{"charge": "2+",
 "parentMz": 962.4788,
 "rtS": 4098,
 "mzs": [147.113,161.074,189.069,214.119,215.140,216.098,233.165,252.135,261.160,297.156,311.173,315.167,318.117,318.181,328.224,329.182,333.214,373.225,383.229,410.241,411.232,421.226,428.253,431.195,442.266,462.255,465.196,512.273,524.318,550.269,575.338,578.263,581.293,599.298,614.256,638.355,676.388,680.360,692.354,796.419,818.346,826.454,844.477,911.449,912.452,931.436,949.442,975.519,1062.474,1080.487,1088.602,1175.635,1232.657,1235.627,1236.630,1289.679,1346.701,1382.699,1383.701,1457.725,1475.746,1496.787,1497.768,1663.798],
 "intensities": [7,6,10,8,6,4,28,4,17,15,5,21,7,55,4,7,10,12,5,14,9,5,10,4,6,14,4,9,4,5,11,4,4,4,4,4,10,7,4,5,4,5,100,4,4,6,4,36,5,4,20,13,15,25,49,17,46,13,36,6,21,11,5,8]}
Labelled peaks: 147.113 is y1 +K, 333.214 is y3 +SV, 462.255 is y4 +E, 575.338 is y5 +I, 676.388 is y6 +T, 844.477 is y8 +PA, 975.519 is y9 +M, 1088.602 is y10 +L, 1175.635 is y11 +S, 1232.657 is y12 +G, 1289.679 is y13 +G, 1346.701 is y14 +G, 1475.746 is y15 +E, 1663.798 is y17 +GM, 261.160 is b2 +FL, 318.181 is b3 +G, 578.263 is b5 +ME, 949.442 is b10, 1080.487 is b11 +M, 1457.725 is y15-18, 818.346 is b9-18, 931.436 is b10-18, 1062.474 is b11-18, 233.165 is a2, 550.269 is a5, 161.074 is int. GM-28, 189.069 is int. GM, 215.140 is int. TI, 315.167 is int. GGSL, 383.229 is int. PATI, 431.195 is int. LGME, 512.273 is int. PATIE
Possible identities:
1. FLGMEGGGSLMPATIESVK (99%)
Modified residues: none; Calculated monoisotopic mass: 1922.9482 Da; Precursor error: -2.7 ppm; Explained intensity: 63%; Bond coverage: 15 of 18; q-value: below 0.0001

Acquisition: Sample species: Maribacter sp. MAR_2009_72. Recorded for this sample: strain: MAR_2009_72 (DSM 29384); material: cells; medium: HaHa_100V with 0.3 g/L casamino acids; treatment: galactose; dose: 2 g/L; time: harvest at OD600 0.25. Digested with trypsin. Measured on Q Exactive HF (HCD).